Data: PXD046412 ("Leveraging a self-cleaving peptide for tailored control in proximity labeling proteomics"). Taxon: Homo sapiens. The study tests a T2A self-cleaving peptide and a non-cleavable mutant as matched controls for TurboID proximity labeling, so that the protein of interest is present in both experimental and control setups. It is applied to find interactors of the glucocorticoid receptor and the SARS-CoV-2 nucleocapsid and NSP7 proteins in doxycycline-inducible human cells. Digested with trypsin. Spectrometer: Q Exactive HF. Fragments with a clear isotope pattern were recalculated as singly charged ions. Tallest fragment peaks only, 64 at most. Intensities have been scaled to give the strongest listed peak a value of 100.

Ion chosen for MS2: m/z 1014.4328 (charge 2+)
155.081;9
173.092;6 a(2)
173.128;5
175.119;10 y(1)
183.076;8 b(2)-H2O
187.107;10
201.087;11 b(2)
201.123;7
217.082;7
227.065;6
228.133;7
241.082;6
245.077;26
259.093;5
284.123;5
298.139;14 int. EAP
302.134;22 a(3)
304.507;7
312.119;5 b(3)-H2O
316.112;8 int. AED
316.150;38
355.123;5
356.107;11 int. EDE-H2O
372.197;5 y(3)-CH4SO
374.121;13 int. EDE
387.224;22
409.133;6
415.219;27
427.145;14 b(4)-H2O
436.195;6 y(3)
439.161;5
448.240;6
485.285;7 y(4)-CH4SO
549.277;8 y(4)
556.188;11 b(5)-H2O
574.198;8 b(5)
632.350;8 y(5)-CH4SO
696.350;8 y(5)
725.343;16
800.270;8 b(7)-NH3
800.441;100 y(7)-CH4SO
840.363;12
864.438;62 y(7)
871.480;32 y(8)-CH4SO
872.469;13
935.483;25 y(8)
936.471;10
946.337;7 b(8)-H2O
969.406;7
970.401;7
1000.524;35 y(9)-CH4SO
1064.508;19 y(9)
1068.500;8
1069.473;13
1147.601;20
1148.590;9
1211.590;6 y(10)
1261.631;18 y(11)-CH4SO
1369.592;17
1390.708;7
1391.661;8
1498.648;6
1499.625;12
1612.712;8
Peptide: EAEDEENFEAPAFLNM[+15.9949]R
Probability: 0.99
Modified residues: oxidation on M16; Monoisotopic mass: 2026.8578 Da; Bond coverage: 10 of 16; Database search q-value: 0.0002; Taxon: Homo sapiens; Measured neutral mass: 2026.851 Da; Stretches of unproven order: E1-A2, E3-E5, E6-N7, P11-A12, N15-M16